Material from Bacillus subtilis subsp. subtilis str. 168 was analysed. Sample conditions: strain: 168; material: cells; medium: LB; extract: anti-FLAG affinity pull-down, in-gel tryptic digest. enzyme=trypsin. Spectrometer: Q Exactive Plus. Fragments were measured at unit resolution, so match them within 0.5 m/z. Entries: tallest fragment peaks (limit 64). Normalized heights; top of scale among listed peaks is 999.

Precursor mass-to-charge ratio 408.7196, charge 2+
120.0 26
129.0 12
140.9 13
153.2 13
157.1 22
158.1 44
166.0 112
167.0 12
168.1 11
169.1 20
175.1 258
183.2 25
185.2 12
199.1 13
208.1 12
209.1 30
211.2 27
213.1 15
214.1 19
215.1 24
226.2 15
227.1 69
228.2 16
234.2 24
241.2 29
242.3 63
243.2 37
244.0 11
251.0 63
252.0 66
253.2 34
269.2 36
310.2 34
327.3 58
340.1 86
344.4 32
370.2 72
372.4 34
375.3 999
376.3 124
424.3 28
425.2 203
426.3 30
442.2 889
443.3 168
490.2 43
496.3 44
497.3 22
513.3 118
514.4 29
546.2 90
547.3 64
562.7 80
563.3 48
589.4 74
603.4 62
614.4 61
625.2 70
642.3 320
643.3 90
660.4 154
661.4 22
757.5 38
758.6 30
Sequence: RAVDAER [confident, 99%]
Intensity explained: 70%
Bonds covered: 6 of 6
Source protein: Ribonuclease R (rnr, O32231)
Organism: Bacillus subtilis
Residues whose order the peaks leave open: none
Peak identities: y3 (375.3); b4 (442.2); b6 (642.3); y1 (175.1); b4-NH3 (425.2); b4 M+1 (443.3); y6 (660.4); y3 M+1 (376.3); b5 (513.3); y5 (589.4); b6-NH3 (625.2); a6 (614.4); b3 (327.3); y1-NH3 (158.1); b5-NH3 (496.3); y4 (490.2); b3-NH3 (310.2); b4-NH3 M+1 (426.3); b5 M+1 (514.4); b4-H2O (424.3); b2-NH3 (211.2); y6 M+1 (661.4)